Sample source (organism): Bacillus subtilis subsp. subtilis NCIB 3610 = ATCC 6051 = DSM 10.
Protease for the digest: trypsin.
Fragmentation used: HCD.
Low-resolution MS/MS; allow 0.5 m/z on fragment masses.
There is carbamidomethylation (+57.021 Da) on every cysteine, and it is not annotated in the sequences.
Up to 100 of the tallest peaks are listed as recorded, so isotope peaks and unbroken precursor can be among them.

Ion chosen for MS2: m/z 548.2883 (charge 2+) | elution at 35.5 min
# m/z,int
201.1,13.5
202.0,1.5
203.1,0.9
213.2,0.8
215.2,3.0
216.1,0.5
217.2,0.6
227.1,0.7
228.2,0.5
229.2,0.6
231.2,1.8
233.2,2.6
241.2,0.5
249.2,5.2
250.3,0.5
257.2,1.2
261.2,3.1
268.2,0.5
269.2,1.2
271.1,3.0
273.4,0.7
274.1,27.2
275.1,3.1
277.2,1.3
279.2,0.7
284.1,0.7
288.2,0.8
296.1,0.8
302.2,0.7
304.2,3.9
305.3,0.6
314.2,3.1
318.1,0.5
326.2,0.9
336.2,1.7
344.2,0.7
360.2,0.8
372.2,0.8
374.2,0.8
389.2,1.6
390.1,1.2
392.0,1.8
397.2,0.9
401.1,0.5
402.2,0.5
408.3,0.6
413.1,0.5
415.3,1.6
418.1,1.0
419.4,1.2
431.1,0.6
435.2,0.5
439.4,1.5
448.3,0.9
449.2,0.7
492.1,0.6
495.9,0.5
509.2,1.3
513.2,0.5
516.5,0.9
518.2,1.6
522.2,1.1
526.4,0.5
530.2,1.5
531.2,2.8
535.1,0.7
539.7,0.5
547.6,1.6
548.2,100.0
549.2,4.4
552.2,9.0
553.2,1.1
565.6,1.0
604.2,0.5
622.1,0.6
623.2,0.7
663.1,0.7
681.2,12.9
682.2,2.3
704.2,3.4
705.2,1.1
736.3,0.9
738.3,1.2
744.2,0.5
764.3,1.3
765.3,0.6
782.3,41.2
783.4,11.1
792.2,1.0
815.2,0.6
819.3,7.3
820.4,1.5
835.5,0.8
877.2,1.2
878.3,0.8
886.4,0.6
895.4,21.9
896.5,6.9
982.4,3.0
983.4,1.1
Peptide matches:
* SLITEYDVR, 0.99
Modified residues: none | Matched intensity: 43% | Cleavages seen: 6 of 8 | From protein: Guanosine import ATP-binding protein NupO (nupO, O05253) | Measured neutral mass: 1094.562 Da | Residues the ladder does not order: S1-L2, V8-R9
Identified fragments: b2 at 201.1, y2 at 274.1, b3-18 at 296.1, b3 at 314.2, y3-17 at 372.2, y3 at 389.2, b4-18 at 397.2, b4 at 415.3, y4 at 552.2, y4 isotope at 553.2, y5 at 681.2, y5 isotope at 682.2, y6-18 at 764.3, y6-18 isotope at 765.3, y6 at 782.3, y6 isotope at 783.4, y7 at 895.4, y7 isotope at 896.5